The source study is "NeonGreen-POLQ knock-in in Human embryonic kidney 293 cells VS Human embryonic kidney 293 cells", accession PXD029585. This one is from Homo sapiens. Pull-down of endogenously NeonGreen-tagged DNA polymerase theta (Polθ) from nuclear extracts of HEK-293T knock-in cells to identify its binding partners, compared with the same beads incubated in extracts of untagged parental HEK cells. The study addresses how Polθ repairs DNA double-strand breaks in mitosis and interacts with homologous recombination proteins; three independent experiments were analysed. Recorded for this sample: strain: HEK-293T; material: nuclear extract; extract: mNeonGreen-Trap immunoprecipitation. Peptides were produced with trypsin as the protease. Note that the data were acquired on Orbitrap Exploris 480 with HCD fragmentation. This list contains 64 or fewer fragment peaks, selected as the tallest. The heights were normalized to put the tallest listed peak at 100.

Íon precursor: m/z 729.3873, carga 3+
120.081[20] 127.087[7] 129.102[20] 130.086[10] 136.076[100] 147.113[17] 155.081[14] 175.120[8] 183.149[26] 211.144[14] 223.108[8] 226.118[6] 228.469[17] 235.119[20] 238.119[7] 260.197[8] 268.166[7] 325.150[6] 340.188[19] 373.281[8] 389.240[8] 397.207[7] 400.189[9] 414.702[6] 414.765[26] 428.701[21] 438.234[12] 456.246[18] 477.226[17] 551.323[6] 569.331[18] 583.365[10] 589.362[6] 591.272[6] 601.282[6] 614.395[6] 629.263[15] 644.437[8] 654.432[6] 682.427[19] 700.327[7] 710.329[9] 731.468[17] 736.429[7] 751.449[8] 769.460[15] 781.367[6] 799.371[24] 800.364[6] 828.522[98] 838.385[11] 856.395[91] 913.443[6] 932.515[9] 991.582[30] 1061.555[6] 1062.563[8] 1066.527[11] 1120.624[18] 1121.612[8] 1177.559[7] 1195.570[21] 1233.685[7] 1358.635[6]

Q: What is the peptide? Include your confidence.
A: HPGSSYVAGPLEYPSASLILK (prob. 99%)

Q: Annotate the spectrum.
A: 147.113: y1, 260.197: y2, 373.281: y3, 644.437: y6, 731.468: y7, 828.522: y8, 414.765: y8^2, 991.582: y9, 1120.624: y10, 235.119: b2, 629.263: b6, 799.371: b8, 400.189: b8^2, 856.395: b9, 428.701: b9^2, 477.226: b10^2, 1066.527: b11, 1195.570: b12, 1358.635: b13, 129.102: y1-18, 130.086: y1-17, 710.329: b7-18, 781.367: b8-18, 838.385: b9-18, 1177.559: b12-18, 127.087: internal PG-28, 155.081: internal PG, 183.149: internal PL-28, 211.144: internal PL, 226.118: internal AGP, 268.166: internal GPL, 340.188: internal PLE, 397.207: internal GPLE, 456.246: internal PSASL, 569.331: internal PSASLI, 136.076: imm. Y